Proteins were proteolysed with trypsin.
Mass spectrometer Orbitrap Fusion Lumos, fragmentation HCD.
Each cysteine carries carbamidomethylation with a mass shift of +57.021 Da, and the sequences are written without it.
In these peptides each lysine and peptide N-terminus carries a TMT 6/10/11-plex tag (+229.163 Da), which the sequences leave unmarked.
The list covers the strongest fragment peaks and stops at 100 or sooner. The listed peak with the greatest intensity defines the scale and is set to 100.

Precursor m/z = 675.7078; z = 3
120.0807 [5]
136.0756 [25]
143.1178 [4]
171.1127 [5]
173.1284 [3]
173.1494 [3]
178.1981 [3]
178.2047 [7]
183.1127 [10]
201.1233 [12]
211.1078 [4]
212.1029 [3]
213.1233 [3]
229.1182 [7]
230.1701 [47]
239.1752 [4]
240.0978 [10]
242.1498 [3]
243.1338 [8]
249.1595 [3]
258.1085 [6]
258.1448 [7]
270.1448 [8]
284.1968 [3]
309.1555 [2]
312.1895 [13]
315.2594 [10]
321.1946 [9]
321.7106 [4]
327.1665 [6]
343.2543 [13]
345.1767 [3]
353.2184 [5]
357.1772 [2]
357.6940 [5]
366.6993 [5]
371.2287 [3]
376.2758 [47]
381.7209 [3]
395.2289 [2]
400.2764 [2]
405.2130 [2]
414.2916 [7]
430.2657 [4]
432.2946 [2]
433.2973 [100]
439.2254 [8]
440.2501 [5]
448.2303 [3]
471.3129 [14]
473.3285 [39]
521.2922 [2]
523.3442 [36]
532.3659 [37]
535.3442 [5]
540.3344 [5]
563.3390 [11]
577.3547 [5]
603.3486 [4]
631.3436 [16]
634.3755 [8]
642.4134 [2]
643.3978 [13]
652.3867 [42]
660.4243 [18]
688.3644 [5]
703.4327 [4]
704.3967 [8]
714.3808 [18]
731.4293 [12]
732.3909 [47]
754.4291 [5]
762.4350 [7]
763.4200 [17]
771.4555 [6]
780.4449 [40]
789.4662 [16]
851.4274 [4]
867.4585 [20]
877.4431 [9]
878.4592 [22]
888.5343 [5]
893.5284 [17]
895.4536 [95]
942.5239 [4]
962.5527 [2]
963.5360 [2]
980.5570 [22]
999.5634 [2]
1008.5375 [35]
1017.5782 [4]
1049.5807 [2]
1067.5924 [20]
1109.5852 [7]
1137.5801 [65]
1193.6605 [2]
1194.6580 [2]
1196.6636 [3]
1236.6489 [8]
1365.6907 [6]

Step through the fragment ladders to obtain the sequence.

The precursor, m/z 675.7078 with charge state 3+, has neutral mass 2024.102 Da.

y series (read from the C-terminus; start 19.018, water plus a proton):
y1 376.2758: +357.2580 = K(+229.16)
y2 433.2973: +57.0215 = G
y3 532.3659: +99.0686 = V
y4 660.4243: +128.0584 = Q
y5 789.4662: +129.0419 = E
y6 888.5343: +99.0681 = V
y7 1017.5782: +129.0439 = E
Beyond the last y ion, up to the whole peptide (MH+): 1007.53 = a stretch of undetermined residues

b ladder, read from the N-terminal end, beginning with a proton (1.007):
b1 343.2543: +342.2470 = L/I with the terminal +229.16
b2 471.3129: +128.0586 = Q
b3 631.3436: +160.0307 = C(+57.02)
b4 732.3909: +101.0473 = T
b5 895.4536: +163.0627 = Y
b6 1008.5375: +113.0839 = L/I
b7 1137.5801: +129.0426 = E
b8 1236.6489: +99.0688 = V
b9 1365.6907: +129.0418 = E

So the match is LQCTYIEVEQVGK, and its mass works out to 2024.102 Da. Caveat: nothing in these steps tells L from I.

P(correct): 99%
Peak annotations: 136.0756 imm. Y, 201.1233 internal EV-CO, 211.1078 internal EV-H2O, 229.1182 internal EV, 230.1701 tag ion, 240.0978 internal EQ-H2O, 243.1338 internal IE, 258.1085 internal EQ, 315.2594 a1, 343.2543 b1, 357.1772 internal VEQ, 376.2758 y1, 433.2973 y2, 471.3129 b2, 532.3659 y3, 603.3486 a3, 631.3436 b3, 642.4134 y4-H2O, 643.3978 y4-NH3, 660.4243 y4, 704.3967 a4, 714.3808 b4-H2O, 732.3909 b4, 771.4555 y5-H2O, 789.4662 y5, 867.4585 a5, 877.4431 b5-H2O, 888.5343 y6, 895.4536 b5, 999.5634 y7-H2O, 1008.5375 b6, 1017.5782 y7, 1109.5852 a7, 1137.5801 b7, 1236.6489 b8, 1365.6907 b9